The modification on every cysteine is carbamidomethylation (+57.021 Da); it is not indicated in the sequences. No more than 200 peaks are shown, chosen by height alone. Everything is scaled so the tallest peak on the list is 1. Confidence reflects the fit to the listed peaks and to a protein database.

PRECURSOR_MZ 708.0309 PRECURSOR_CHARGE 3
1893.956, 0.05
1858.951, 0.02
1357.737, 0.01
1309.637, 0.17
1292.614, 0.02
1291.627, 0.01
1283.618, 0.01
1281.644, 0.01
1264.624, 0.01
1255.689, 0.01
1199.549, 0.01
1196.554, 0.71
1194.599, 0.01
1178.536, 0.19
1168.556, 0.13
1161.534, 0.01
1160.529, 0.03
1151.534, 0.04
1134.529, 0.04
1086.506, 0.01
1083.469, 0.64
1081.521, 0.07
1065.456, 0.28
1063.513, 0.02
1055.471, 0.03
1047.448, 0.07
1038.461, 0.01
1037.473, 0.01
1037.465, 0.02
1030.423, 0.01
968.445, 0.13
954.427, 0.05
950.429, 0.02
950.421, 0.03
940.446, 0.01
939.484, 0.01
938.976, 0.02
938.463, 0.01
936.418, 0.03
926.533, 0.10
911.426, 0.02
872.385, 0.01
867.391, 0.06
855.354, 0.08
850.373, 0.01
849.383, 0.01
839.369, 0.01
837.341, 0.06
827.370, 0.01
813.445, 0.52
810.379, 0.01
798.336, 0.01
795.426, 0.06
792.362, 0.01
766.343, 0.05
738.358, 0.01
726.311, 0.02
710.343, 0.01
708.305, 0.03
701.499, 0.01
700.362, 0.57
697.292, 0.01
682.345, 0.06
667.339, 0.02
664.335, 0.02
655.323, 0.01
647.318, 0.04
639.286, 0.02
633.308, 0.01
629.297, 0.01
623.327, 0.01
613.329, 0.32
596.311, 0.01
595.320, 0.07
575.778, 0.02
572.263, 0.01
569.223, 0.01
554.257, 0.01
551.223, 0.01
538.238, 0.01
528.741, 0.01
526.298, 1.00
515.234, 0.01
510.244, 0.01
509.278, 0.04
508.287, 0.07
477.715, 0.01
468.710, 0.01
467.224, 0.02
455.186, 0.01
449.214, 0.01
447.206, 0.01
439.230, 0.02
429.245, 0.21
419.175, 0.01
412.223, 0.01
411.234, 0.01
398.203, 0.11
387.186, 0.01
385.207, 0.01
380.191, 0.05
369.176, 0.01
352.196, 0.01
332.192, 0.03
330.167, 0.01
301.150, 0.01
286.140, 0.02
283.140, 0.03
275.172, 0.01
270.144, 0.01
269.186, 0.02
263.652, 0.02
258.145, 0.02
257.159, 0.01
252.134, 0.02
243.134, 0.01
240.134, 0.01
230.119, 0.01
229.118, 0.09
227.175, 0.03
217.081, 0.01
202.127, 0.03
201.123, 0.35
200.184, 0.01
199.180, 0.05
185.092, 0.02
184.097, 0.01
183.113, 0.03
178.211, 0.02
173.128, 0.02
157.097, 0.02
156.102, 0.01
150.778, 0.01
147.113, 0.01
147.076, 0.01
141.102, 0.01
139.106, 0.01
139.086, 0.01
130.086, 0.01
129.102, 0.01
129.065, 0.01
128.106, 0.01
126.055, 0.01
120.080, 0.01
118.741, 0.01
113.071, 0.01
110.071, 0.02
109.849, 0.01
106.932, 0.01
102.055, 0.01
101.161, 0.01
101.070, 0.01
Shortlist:
1. DLGTQNHTSELILSSPPGQK (prob. 0.99)
Elemental formula: C90H148N26O33 | Theoretical neutral mass: 2121.0702 Da | Bonds covered: 16 of 19 | Neutral mass: 2121.071 Da
Fragment matches: 101.07 immonium Q, 102.06 immonium E, 110.07 immonium H, 129.10 y1-18, 130.09 y1-17, 147.11 y1, 157.10 internal-SP-28, 185.09 internal-SP, 199.18 internal-LI-28, 200.18 internal-LI-28 iso1, 201.12 a2, 202.13 a2 iso1, 217.08 internal-SE, 227.18 internal-LI, 229.12 b2, 230.12 b2 iso1, 243.13 internal-EL, 252.13 internal-PPG, 257.16 y2-18, 258.15 a3, 263.65 y5^2+, 275.17 y2, 283.14 internal-PGQ, 286.14 b3, 330.17 internal-SEL, 332.19 y3, 369.18 b4-18, 380.19 internal-PPGQ, 385.21 internal-LSSP, 387.19 b4, 411.23 y4-18, 412.22 y4-17, 429.25 y4, 455.19 internal-HTSE, 468.71 b9-18^2+, 477.72 b9^2+, 526.30 y5, 595.32 y6-18, 613.33 y6, 655.32 b12^2+, 682.35 y7-18, 700.36 y7, 766.34 b7, 813.45 y8, 849.38 b8-18, 850.37 b8-17, 867.39 b8, 926.53 y9, 936.42 b9-18, 938.98 y18-17^2+, 939.48 y18-17^2+ iso1, 954.43 b9, 1055.47 a10, 1065.46 b10-18, 1083.47 b10, 1168.56 a11, 1178.54 b11-18, 1196.55 b11, 1255.69 y12, 1281.64 a12, 1291.63 b12-18, 1292.61 b12-17, 1309.64 b12, 1893.96 y18

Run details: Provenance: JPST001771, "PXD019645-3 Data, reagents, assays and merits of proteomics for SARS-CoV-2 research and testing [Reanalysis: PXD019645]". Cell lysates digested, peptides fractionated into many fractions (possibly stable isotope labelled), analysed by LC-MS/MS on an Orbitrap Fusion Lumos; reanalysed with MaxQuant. Experimental condition: material: cells. Enzyme used for proteolysis: trypsin. Acquisition was done on Orbitrap Fusion Lumos.